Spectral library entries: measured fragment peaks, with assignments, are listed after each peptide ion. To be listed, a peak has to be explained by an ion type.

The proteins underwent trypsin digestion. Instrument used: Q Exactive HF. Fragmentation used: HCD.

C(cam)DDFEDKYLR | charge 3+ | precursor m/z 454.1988
(120.081 100) [immonium F]
(133.043 44) [a1]
(136.076 16) [immonium Y]
(175.119 42) [y1]
(235.107 47) [DF-CO internal]
(249.123 10) [FE-CO internal]
(263.102 9) [DF internal]
(276.064 14) [b2]
(277.119 10) [FE internal]
(281.671 11) [y4-NH3^2]
(288.203 39) [y2]
(290.184 12) [y4^2]
(347.697 27) [y5^2]
(391.091 26) [b3]
(392.146 8) [DFE internal]
(403.213 38) [y6-H2O^2]
(412.219 11) [y6^2]
(451.267 90) [y3]
(485.753 46) [y7^2]
(534.264 9) [y8-H2O^2]
(543.267 36) [y8^2]
(579.363 30) [y4]
(591.779 8) [y9-H2O^2]
(600.779 43) [y9^2]
(694.389 41) [y5]
(823.433 27) [y6]
ID confidence: near certain, 99%

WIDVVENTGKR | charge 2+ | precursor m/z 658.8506
(159.092 21) [immonium W]
(175.120 13) [y1]
(186.124 2) [GK internal]
(215.103 2) [DV internal]
(272.176 100) [a2]
(300.170 19) [b2]
(328.188 2) [IDV internal]
(415.197 25) [b3]
(486.271 10) [a4]
(509.271 13) [y9^2]
(514.265 10) [b4]
(565.814 6) [y10^2]
(575.327 12) [y5]
(650.337 22) [precursor-NH3^2]
(704.372 23) [y6]
(786.417 2) [y7-NH3]
(803.437 37) [y7]
(902.508 21) [y8]
(1017.532 95) [y9]
(1130.614 9) [y10]
ID confidence: near certain, 99%

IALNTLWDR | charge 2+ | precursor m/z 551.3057
(157.133 90) [a2]
(175.119 49) [y1]
(185.128 92) [b2]
(216.096 9) [NT internal]
(228.134 12) [LN internal]
(290.146 9) [y2]
(298.215 7) [b3]
(476.225 39) [y3]
(589.311 44) [y4]
(690.356 52) [y5]
(787.375 13) [y6-NH3]
(804.399 95) [y6]
(917.484 100) [y7]
(988.524 71) [y8]
ID confidence: near certain, 99%